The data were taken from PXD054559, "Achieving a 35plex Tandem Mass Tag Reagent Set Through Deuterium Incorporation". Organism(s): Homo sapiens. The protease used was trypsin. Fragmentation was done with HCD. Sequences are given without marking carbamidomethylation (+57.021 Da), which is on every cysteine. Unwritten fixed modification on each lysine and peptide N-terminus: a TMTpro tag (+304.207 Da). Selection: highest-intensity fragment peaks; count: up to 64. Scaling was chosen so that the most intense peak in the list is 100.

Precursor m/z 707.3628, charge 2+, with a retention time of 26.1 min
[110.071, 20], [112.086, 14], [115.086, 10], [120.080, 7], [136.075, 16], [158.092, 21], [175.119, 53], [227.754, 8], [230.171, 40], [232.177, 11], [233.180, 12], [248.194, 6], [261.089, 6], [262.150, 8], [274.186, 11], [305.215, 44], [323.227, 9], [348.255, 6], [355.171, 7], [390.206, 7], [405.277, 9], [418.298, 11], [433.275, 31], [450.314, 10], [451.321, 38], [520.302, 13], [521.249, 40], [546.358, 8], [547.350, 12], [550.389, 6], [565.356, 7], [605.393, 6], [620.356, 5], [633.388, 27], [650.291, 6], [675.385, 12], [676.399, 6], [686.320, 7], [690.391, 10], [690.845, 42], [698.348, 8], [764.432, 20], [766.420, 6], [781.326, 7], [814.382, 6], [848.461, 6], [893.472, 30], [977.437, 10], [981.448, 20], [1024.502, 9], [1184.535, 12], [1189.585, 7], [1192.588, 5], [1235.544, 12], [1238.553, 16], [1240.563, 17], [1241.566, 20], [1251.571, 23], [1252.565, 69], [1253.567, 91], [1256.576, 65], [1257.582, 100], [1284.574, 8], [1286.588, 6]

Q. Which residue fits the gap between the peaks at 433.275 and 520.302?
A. The two peaks differ by 87.027; this matches serine (S), residue mass 87.032.

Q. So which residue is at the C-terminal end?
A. Arginine, symbol R.

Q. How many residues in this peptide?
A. 9 residues.

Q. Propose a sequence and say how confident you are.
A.
1) QSLMEMQSR	confident

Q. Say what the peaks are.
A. imm. R-NH3 = 112.086, y1-NH3 = 158.092, y1 = 175.119, y2 = 262.150, cleaved tag = 305.215, y3 = 390.206, a1 = 405.277, b1 = 433.275, b2 = 520.302, y4 = 521.249, a3 = 605.393, b3 = 633.388, y5 = 650.291, precursor-H2O++ = 698.348, b4 = 764.432, y6 = 781.326, b5 = 893.472, y8 = 981.448, b6 = 1024.502

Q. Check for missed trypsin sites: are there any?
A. No missed sites.

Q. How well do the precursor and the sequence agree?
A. The computed m/z is 707.3611; the error is therefore +2.4 ppm.

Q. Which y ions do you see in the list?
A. y1, y2, y3, y4, y5, y6 and y8.